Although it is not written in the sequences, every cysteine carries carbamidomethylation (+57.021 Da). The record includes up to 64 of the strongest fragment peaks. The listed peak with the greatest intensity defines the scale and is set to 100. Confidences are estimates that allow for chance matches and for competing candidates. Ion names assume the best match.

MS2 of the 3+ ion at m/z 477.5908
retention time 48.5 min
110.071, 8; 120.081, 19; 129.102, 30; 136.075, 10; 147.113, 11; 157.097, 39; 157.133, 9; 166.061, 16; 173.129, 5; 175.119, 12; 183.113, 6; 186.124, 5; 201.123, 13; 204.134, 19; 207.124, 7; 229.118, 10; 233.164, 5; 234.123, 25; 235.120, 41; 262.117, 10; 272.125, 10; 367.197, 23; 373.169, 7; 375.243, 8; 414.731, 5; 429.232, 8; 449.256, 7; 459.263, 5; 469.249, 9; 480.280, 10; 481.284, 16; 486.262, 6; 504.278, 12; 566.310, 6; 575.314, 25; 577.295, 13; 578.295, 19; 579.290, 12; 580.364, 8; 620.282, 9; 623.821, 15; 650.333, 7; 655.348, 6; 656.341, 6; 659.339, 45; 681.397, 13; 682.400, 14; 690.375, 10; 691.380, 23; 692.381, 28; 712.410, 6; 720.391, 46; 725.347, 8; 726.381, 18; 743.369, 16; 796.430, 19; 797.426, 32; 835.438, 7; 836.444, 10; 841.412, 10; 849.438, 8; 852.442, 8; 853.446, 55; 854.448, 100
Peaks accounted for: 157.13 a2+; 175.12 y1+; 486.26 y4-H2O+; 504.28 y4+; 566.31 y10++; 575.31 y5+; 579.29 b11++; 623.82 y11++; 650.33 y12-H2O++; 656.34 b6+; 659.34 y12++; 725.35 b7-H2O+; 743.37 b7+
Best candidate: IADRAESLAETVR (confidence 99%)
PTMs: none
Elemental formula: C59H103N19O22
Calculated mass: 1429.7525 Da
Share of listed intensity explained: 17%
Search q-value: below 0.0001
Residues whose order the peaks leave open: R4-E6, E10-T11
Probably mixed in: VGDTVLYGK, 2+, precursor 476.26. Ions: 147.11 y1+; 157.10 b2+; 204.13 y2+; 272.13 b3+; 367.20 y3+; 373.17 b4+; 480.28 y4+; 852.44 y8+

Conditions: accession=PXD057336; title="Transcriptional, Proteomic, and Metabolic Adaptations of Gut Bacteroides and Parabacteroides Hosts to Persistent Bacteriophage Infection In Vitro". Protease: trypsin. How were the spectra acquired? On Orbitrap Exploris 480, using HCD.